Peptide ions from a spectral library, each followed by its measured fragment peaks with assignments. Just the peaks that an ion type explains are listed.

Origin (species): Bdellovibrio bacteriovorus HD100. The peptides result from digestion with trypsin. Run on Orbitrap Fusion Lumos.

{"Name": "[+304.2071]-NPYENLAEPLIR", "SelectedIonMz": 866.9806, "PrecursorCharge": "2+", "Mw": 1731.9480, "msms": {"175.118": [0.171, "y1"], "271.176": [0.051, "y2-NH3"], "305.213": [0.068, "tag ion"], "390.166": [0.044, "internal PYE"], "391.262": [0.160, "a1"], "419.256": [0.845, "b1"], "481.312": [0.150, "y4-NH3"], "498.338": [0.781, "y4"], "504.207": [0.071, "internal PYEN"], "516.309": [0.047, "b2"], "617.292": [0.044, "internal PYENL"], "627.381": [0.061, "y5"], "651.378": [0.056, "a3"], "679.371": [0.081, "b3"], "698.417": [0.110, "y6"], "808.414": [0.105, "b4"], "811.500": [0.083, "y7"], "858.466": [0.237, "precursor-NH3++"], "908.519": [0.056, "y8-NH3"], "922.456": [0.149, "b5"], "925.544": [0.248, "y8"], "1035.541": [0.116, "b6"], "1054.588": [0.150, "y9"], "1106.576": [0.125, "b7"], "1217.649": [0.082, "y10"], "1235.621": [0.250, "b8"], "1314.701": [1.000, "y11"]}}
Conf.: high, 99%

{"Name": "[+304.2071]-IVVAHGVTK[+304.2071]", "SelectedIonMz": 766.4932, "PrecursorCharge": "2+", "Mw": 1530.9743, "msms": {"305.214": [0.564, "tag ion"], "390.305": [0.486, "a1"], "418.300": [0.780, "b1"], "451.320": [1.000, "y1"], "517.366": [0.817, "b2"], "552.366": [0.468, "y2"], "616.435": [0.742, "b3"], "687.473": [0.763, "b4"], "708.456": [0.888, "y4"], "757.489": [0.252, "precursor-H2O++"], "824.527": [0.284, "b5"], "845.518": [0.821, "y5"], "916.554": [0.540, "y6"], "980.624": [0.261, "b7"]}}
Conf.: high, 99%

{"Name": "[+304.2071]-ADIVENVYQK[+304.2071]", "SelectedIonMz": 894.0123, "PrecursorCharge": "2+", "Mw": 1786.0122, "msms": {"305.214": [0.214, "tag ion"], "348.256": [0.072, "a1"], "376.251": [0.255, "b1"], "451.319": [0.629, "y1"], "491.277": [1.000, "b2"], "561.366": [0.066, "y2-H2O"], "562.351": [0.116, "y2-NH3"], "576.365": [0.071, "a3"], "579.377": [0.453, "y2"], "604.361": [0.583, "b3"], "675.432": [0.063, "a4"], "703.429": [0.539, "b4"], "742.440": [0.667, "y3"], "832.471": [0.473, "b5"], "841.508": [0.190, "y4"], "885.006": [0.103, "precursor-H2O++"], "885.499": [0.259, "precursor-NH3++"], "918.519": [0.080, "a6"], "946.514": [0.610, "b6"], "955.551": [0.320, "y5"], "1017.589": [0.100, "a7"], "1045.581": [0.609, "b7"], "1084.592": [0.287, "y6"], "1183.662": [0.224, "y7"], "1208.646": [0.256, "b8"], "1296.746": [0.221, "y8"], "1336.705": [0.177, "b9"], "1411.770": [0.117, "y9"]}}
Conf.: high, 99%

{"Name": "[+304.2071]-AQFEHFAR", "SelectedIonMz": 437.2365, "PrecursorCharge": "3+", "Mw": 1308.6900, "msms": {"110.071": [0.185, "imm(H)"], "120.081": [0.285, "imm(F)"], "175.119": [1.000, "y1"], "246.156": [0.092, "y2"], "265.645": [0.126, "y4++"], "285.135": [0.078, "internal HF"], "305.214": [0.207, "tag ion"], "348.257": [0.082, "a1"], "376.251": [0.356, "b1"], "393.225": [0.272, "y3"], "504.310": [0.388, "b2"], "530.284": [0.320, "y4"], "651.378": [0.100, "b3"], "659.325": [0.134, "y5"], "780.422": [0.079, "b4"], "806.396": [0.058, "y6"]}}
Conf.: high, 99%

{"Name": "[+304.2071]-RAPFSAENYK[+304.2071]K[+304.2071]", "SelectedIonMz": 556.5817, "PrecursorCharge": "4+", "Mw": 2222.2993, "msms": {"231.161": [0.239, "b1++"], "305.214": [0.340, "tag ion"], "442.313": [0.351, "y2++"], "451.319": [1.000, "y1"], "461.314": [0.231, "b1"], "515.326": [0.843, "b2-NH3"], "532.296": [0.581, "b7++"], "580.866": [0.348, "y4++"], "589.317": [0.403, "b8++"], "591.668": [0.229, "b10+++"], "724.422": [0.275, "y7++"], "759.445": [0.180, "b4-NH3"], "846.481": [0.266, "y9++"], "882.000": [0.210, "y10++"], "1035.592": [0.232, "a7"], "1063.584": [0.335, "b7"], "1177.629": [0.306, "b8"]}}
Conf.: high, 99%

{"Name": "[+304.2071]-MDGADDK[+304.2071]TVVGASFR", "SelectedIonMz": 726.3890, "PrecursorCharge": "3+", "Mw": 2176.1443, "msms": {"305.214": [0.429, "tag ion"], "436.256": [0.255, "b1"], "537.277": [0.493, "y5"], "551.281": [0.767, "b2"], "634.885": [0.565, "y9++"], "636.344": [0.421, "y6"], "692.400": [0.457, "y10++"], "692.899": [0.586, "y10++ isotope"], "721.871": [0.224, "b8++"], "771.410": [0.289, "b9++"], "794.370": [0.498, "b5"], "813.940": [0.846, "y13++"], "814.445": [1.000, "y13++ isotope"], "836.456": [0.222, "y8"], "909.395": [0.288, "b6"]}}
Conf.: high, 99%